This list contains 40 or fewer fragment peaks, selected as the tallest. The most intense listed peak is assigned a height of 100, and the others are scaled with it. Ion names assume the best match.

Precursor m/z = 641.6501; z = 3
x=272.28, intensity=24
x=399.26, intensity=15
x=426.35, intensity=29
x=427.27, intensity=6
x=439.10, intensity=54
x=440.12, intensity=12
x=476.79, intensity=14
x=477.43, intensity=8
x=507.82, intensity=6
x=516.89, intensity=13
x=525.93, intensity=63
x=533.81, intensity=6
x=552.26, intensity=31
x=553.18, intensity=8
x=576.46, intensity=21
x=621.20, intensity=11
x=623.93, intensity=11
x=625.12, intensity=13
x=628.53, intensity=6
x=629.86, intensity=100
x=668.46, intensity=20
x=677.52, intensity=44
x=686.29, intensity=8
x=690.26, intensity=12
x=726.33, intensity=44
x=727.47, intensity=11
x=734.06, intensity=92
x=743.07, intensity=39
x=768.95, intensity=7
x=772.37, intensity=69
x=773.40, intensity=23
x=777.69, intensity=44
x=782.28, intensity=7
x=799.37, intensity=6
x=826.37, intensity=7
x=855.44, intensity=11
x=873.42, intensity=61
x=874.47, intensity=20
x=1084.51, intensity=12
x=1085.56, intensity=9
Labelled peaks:
734.06	b14-H2O++
772.37	b6
525.93	y10++
873.42	b7
439.10	y3
777.69	b15-H3PO4++
726.33	y6
677.52	b13-H2O++
743.07	b14++
552.26	y4
272.28	y2
773.40	b6 isotope
576.46	y11++
874.47	b7 isotope
399.26	b3
476.79	y10-H3PO4++ or b8-H2O++
516.89	y10-H2O++
440.12	y3 isotope
1084.51	b10
621.20	y5-H2O
727.47	y6 isotope
855.44	b7-H2O or y9-H3PO4
1085.56	b10 isotope
553.18	y4 isotope
686.29	b13++
628.53	y6-H3PO4
533.81	b10-H2O++
Leading candidate: [+42.0106]-SLRPFETPGGLSSLS[+79.9663]PR (very likely, 95%)
PTMs: acetylation on the N-terminus and phosphorylation on S15
Elemental formula: C81H132N23O29P
Mass error: -0.7 ppm
Intensity explained: 77%
Bonds covered: 8 of 16
Observed mass: 1921.928 Da

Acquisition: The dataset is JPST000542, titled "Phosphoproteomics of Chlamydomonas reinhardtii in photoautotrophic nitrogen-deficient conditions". Conditions of this sample: organism: Chlamydomonas reinhardtii; material: cells; medium: photoautotrophic, nitrogen-deficient, air with 5% CO2. Proteolysis was carried out with trypsin. Spectra from LTQ Orbitrap. MS2 resolution: low (0.5 m/z tolerance).